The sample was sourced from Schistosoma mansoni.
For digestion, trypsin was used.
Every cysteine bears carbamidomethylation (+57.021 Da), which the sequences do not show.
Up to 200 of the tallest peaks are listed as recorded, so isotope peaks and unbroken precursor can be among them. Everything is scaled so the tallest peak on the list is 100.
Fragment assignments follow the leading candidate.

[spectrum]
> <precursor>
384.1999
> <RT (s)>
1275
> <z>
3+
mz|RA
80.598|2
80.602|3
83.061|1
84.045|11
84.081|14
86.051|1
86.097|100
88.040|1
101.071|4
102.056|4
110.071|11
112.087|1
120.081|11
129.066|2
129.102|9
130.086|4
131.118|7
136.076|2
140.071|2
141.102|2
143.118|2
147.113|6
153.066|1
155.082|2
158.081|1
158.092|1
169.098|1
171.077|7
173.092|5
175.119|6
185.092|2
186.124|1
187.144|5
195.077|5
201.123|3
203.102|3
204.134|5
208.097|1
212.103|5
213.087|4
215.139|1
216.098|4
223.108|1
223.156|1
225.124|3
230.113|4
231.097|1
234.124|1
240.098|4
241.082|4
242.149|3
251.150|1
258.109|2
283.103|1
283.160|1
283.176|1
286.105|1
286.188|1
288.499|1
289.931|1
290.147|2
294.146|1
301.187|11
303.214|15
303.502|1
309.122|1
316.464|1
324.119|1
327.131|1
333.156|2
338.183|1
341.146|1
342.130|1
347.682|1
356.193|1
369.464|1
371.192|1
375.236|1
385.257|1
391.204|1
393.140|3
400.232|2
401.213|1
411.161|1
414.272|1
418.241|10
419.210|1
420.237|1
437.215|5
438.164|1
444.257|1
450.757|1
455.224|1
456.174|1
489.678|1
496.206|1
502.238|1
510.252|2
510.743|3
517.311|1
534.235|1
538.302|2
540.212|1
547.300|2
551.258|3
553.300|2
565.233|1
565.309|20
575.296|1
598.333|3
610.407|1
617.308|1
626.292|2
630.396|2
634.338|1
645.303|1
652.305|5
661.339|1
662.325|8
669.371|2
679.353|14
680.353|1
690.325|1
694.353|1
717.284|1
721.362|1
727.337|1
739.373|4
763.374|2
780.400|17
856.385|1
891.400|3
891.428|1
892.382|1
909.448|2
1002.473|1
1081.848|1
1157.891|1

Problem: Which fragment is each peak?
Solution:
- y1, 147.113
- y2, 303.214
- y3, 418.241
- y4, 565.309
- y4(2+), 283.160
- y5, 679.353
- y6, 780.400
- y7, 909.448
- y7(2+), 455.224
- b2, 242.149
- b3, 371.192
- y1-H2O, 129.102
- y1-NH3, 130.086
- y2-NH3, 286.188
- y3-H2O, 400.232
- y3-NH3, 401.213
- y4-H2O, 547.300
- y5-H2O, 661.339
- y5-NH3, 662.325
- y6-NH3, 763.374
- y7-H2O, 891.428
- y8-H2O(2+), 510.252
- y8-NH3(2+), 510.743
- b2-NH3, 225.124
- internal ET-CO, 203.102
- internal ET-H2O, 213.087
- internal TN, 216.098
- internal QE-CO, 230.113
- internal ET, 231.097
- internal QE-H2O, 240.098
- internal QE, 258.109
- imm. E-H2O, 84.045
- imm. K-NH3, 84.081
- imm. L/I, 86.097
- imm. D, 88.040
- imm. Q, 101.071
- imm. E, 102.056
- imm. R-NH3, 112.087
- imm. F, 120.081
- y5 M+1, 680.353

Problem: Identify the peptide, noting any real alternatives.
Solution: IQETNFDRK
Conf.: very strong, 99%
Likely co-fragmented peptide: SKHSGELLPGK (3+, m/z 384.88): y2 204.134, y3 301.187, y4 414.272, b6 626.292, b7 739.373